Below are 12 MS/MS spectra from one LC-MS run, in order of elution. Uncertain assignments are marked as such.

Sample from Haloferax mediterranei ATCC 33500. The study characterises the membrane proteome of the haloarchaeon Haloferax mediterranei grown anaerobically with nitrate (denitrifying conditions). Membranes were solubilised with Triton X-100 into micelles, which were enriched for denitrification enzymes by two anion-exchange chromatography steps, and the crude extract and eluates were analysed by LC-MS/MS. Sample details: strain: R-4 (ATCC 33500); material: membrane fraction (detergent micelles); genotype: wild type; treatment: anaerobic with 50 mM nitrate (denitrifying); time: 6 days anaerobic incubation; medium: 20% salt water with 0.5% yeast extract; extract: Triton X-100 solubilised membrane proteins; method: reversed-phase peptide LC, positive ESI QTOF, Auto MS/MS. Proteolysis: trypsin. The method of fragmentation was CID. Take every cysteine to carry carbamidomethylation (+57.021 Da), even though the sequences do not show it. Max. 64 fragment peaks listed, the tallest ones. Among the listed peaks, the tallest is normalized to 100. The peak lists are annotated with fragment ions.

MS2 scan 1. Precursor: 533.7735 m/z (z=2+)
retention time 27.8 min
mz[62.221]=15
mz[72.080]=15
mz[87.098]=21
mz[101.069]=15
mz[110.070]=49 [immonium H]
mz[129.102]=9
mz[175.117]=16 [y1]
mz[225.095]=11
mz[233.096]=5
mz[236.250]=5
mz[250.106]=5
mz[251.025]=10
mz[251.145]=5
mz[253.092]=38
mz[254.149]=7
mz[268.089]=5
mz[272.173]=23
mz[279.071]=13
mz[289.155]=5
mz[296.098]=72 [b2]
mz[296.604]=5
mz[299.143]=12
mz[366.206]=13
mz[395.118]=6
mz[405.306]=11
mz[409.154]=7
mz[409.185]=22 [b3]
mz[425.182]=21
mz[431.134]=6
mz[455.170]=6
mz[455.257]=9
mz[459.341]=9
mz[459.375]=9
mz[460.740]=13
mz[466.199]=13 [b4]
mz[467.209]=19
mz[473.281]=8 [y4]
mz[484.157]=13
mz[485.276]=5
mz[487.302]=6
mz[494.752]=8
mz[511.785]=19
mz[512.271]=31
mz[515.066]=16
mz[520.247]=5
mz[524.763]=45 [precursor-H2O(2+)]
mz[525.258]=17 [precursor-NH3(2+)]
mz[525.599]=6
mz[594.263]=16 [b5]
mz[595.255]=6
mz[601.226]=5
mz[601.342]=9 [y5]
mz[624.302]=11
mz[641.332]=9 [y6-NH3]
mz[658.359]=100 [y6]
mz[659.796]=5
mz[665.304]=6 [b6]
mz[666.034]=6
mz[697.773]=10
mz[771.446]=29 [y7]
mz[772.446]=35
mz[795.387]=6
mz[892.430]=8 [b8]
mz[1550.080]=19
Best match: [Carbamyl]-DHLGQAINR
Conf.: good

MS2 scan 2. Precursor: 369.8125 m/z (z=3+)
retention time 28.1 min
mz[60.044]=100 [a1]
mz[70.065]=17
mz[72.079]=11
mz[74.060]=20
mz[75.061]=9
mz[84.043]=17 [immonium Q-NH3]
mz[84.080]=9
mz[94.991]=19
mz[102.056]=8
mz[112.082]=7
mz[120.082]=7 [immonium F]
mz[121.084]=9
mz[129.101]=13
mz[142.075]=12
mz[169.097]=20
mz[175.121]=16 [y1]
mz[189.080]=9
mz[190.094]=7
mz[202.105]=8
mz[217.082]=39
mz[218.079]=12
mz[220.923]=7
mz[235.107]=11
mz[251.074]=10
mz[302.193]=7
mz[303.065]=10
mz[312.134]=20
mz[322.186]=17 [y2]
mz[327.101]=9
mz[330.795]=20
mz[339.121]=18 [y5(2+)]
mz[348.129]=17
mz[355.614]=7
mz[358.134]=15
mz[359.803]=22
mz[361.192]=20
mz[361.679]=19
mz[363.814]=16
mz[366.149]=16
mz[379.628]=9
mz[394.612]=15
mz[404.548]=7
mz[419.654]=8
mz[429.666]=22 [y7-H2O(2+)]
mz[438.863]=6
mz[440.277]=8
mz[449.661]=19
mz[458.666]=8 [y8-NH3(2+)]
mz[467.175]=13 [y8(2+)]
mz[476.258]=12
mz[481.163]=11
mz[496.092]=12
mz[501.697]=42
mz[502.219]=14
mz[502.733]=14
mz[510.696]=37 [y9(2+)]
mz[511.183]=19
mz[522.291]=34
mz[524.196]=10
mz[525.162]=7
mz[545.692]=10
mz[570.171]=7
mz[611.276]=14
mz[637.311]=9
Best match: SSGQAMGEFR with a calcium ion in place of two protons (+37.947 Da) (unlocalised)
Conf.: good

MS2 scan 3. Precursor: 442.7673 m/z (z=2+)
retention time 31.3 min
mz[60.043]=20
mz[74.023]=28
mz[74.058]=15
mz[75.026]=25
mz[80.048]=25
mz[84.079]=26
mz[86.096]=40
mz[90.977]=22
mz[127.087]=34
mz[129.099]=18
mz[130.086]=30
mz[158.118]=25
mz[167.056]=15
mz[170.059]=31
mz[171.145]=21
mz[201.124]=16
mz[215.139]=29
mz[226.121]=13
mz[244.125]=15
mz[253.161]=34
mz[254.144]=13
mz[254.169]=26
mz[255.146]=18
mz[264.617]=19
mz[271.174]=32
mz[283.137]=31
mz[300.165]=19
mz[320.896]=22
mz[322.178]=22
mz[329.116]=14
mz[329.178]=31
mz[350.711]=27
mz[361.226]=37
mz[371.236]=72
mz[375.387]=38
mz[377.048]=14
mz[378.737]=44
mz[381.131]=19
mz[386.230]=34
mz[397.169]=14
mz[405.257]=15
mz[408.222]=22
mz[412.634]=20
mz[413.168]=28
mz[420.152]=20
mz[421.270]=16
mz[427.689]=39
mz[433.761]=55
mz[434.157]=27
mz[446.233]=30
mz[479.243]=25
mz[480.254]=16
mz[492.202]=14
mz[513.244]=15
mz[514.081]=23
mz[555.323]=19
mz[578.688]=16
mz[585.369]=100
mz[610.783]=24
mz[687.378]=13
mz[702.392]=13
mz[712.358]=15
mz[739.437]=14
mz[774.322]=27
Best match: no confident match

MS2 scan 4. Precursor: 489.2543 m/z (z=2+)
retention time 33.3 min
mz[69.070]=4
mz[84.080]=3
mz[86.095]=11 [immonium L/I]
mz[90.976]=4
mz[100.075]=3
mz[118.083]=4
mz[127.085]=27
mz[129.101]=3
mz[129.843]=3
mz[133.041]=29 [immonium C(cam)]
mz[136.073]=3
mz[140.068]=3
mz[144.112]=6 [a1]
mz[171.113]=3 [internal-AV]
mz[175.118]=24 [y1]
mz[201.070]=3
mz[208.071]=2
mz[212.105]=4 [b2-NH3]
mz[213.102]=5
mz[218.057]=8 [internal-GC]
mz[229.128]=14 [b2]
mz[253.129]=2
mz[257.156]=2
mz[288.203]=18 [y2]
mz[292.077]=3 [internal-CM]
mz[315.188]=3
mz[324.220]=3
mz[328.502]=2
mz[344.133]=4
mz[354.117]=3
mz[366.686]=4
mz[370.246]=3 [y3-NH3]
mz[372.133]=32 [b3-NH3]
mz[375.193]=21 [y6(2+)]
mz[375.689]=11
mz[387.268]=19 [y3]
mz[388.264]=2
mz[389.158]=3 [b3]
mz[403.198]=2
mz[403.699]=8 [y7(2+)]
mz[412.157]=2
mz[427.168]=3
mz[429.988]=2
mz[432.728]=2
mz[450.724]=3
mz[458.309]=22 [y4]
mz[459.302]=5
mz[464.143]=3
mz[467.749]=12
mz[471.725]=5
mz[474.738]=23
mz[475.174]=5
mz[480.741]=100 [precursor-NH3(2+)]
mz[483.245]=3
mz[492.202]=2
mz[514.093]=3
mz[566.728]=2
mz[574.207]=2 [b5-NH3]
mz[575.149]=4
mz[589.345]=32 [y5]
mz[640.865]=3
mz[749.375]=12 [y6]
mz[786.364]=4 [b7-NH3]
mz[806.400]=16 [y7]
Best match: K[Carbamyl]GCMAVIR
Conf.: fair
Next best: [Carbamyl]-KGCMAVIR [speculative]
The peaks do not settle the modification site.

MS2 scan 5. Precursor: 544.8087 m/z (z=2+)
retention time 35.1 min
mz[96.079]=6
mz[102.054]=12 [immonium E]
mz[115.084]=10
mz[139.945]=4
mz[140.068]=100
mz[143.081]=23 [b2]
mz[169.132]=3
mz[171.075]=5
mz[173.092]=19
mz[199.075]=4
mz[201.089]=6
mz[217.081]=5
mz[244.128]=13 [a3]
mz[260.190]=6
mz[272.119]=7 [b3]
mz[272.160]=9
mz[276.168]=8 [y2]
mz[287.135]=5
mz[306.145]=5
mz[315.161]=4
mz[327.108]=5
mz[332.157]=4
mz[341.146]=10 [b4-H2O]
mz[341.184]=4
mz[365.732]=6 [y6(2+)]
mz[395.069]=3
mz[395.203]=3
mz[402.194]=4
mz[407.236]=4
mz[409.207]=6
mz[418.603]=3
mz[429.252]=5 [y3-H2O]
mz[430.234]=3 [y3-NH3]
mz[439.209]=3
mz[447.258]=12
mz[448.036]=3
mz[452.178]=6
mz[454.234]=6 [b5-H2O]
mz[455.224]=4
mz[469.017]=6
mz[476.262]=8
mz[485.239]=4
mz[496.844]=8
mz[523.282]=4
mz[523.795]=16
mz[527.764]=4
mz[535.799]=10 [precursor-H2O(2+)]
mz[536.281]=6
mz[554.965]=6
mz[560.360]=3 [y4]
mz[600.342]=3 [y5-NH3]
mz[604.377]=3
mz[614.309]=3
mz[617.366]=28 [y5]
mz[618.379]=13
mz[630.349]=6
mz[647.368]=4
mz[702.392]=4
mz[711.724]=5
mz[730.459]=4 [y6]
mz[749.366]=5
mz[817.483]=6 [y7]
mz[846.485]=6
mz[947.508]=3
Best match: AAESLGIK[Carbamyl]TR
Conf.: good

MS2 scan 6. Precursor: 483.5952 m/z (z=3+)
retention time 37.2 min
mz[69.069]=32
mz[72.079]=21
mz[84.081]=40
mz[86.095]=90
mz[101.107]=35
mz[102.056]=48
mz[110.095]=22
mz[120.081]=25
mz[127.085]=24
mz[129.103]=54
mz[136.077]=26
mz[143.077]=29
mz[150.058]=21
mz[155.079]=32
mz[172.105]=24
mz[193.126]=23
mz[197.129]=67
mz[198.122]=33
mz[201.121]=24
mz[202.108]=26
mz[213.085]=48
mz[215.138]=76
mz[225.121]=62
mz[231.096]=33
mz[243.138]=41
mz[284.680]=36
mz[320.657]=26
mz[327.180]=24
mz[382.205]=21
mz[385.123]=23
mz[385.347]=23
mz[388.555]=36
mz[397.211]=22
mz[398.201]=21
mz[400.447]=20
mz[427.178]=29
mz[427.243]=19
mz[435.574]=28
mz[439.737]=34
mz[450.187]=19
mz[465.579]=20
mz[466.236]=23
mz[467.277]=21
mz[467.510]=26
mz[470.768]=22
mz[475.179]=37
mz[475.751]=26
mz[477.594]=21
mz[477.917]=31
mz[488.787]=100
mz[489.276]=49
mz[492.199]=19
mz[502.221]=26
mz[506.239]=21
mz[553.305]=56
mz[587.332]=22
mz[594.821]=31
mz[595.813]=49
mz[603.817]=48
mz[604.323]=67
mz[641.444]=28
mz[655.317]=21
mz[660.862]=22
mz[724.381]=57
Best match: no reliable match

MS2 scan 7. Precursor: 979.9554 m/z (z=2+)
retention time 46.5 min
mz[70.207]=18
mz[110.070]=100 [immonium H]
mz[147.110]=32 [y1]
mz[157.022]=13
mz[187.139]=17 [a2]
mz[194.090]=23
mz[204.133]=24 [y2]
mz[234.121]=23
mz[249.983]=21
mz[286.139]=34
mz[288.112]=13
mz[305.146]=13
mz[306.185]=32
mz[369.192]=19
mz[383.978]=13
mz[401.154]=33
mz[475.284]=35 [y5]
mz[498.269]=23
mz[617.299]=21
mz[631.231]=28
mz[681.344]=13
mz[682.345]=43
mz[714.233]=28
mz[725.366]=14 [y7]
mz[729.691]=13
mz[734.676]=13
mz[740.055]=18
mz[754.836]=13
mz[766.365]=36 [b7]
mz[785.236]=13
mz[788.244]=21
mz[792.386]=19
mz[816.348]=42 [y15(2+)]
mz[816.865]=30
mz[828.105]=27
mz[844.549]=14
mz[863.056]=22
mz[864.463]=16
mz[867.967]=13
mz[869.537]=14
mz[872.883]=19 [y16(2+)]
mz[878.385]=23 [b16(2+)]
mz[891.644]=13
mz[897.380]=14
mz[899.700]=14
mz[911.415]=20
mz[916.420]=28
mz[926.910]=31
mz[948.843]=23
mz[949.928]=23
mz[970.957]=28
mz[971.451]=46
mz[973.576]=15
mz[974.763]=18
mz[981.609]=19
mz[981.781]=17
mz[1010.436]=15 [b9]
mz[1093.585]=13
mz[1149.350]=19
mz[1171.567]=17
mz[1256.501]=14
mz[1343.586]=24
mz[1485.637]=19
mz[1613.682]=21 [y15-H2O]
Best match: TLIHGEDDEHSLDGITGK with a sodium ion in place of a proton (+21.982 Da); the site is not settled
Conf.: tentative

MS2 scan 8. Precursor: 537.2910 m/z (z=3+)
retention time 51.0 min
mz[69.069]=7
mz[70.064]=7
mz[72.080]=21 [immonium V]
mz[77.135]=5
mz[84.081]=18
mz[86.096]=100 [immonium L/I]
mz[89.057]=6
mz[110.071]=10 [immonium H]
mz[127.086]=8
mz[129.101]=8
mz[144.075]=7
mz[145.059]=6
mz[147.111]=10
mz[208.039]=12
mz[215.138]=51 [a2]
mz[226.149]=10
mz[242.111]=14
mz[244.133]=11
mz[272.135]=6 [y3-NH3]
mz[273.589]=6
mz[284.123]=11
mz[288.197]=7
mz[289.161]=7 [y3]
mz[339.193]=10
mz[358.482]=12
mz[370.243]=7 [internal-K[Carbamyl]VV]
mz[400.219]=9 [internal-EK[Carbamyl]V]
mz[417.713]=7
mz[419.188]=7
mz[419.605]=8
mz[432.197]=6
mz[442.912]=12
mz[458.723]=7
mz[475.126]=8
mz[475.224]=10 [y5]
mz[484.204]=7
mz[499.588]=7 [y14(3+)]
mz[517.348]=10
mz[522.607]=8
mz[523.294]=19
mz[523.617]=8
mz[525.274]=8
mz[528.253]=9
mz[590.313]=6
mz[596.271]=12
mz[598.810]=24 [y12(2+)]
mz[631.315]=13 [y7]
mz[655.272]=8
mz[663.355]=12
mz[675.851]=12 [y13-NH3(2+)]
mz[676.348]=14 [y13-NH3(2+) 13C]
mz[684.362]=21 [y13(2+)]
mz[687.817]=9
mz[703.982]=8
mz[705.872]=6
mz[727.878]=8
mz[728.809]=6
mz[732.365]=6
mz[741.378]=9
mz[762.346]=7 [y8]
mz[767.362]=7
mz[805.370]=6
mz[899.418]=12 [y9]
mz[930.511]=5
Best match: IEK[Carbamyl]VVVHMGVGEGGR
Conf.: good

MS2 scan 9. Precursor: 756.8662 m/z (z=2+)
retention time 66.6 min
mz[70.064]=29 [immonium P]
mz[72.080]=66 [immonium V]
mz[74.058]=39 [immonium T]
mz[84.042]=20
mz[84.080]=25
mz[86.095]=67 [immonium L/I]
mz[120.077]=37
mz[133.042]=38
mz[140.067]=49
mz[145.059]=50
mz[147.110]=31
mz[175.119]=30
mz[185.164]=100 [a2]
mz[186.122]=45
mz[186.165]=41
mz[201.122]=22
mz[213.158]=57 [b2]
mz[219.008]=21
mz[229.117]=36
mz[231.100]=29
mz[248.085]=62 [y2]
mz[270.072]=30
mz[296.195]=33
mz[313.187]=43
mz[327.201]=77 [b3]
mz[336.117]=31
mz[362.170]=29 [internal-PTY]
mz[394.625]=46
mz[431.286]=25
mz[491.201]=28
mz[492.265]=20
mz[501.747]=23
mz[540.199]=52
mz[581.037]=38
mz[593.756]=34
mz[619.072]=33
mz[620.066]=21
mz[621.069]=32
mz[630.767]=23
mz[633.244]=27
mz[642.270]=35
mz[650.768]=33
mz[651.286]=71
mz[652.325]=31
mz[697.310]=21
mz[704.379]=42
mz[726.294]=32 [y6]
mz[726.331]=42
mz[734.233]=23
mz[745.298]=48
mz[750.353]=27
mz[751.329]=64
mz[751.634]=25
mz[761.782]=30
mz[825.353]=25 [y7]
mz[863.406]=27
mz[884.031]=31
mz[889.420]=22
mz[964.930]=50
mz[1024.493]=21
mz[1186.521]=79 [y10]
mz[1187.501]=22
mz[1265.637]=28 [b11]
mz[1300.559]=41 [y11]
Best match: VLNPTYVEVEVDN + a sodium ion in place of a proton (+21.982 Da) (site open)
Conf.: speculative

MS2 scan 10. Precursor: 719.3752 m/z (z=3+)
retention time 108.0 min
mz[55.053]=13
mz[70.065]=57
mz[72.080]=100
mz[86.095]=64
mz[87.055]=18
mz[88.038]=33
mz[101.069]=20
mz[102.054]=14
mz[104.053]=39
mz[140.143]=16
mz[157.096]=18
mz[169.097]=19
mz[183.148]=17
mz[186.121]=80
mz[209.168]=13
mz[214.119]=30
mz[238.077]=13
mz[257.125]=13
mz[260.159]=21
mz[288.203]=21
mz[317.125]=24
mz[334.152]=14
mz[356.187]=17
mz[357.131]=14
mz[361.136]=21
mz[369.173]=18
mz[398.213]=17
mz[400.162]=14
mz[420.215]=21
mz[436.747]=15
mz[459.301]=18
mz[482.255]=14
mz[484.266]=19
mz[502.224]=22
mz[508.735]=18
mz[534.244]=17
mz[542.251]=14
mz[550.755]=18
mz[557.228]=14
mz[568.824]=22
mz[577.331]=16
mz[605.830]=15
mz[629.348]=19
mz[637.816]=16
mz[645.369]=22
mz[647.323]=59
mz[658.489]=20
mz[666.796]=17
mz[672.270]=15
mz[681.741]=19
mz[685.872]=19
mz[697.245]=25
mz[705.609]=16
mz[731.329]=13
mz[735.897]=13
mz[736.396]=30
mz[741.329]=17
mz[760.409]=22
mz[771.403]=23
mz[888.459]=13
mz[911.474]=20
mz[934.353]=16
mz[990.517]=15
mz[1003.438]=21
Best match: not identified

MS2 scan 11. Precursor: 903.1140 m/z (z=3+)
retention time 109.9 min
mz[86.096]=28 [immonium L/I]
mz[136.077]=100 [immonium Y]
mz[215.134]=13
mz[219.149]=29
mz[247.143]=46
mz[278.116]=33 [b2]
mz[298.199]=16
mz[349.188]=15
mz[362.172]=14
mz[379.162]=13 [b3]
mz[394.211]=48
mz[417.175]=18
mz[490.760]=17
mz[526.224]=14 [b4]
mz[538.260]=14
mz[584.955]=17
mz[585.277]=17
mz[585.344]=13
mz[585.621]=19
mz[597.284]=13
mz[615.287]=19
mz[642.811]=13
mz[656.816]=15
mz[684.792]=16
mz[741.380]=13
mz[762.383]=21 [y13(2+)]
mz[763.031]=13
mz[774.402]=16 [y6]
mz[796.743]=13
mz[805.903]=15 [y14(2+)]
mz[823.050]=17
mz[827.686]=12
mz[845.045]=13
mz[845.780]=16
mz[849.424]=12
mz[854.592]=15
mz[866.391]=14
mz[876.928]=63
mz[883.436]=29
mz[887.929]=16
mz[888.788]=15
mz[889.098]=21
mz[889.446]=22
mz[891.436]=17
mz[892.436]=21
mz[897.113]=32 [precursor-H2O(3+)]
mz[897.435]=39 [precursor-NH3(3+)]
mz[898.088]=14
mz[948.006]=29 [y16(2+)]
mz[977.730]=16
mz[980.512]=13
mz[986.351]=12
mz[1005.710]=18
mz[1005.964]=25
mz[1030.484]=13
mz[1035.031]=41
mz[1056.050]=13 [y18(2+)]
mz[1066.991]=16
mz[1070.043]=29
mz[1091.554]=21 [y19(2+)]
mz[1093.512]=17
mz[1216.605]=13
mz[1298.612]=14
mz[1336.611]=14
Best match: YNTFASELK[Carbamyl]SIVGEHVDVEELER
Conf.: tentative

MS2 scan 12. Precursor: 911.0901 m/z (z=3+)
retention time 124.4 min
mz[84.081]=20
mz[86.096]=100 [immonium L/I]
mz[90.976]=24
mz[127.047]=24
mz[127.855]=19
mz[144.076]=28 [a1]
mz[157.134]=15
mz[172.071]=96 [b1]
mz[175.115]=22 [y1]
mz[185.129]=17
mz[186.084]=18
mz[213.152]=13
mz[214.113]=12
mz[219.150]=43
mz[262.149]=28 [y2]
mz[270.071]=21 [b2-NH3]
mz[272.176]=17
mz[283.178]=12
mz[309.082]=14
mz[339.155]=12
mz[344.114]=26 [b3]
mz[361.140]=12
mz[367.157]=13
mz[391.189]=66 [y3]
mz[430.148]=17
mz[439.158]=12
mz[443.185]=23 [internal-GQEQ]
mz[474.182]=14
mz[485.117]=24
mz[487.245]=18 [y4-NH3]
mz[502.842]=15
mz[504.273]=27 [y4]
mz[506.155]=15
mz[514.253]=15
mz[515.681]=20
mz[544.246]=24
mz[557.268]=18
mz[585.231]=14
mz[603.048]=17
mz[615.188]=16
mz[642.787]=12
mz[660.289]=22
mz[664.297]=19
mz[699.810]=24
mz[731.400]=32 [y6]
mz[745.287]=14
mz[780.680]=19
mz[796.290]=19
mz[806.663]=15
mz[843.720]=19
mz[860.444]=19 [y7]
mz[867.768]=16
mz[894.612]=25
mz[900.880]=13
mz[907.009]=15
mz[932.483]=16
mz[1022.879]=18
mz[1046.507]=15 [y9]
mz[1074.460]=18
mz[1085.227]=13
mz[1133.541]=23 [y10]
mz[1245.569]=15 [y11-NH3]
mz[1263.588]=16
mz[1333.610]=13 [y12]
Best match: [Carbamyl]-QDGQEQADDIIAAAESDAENILESR
Conf.: tentative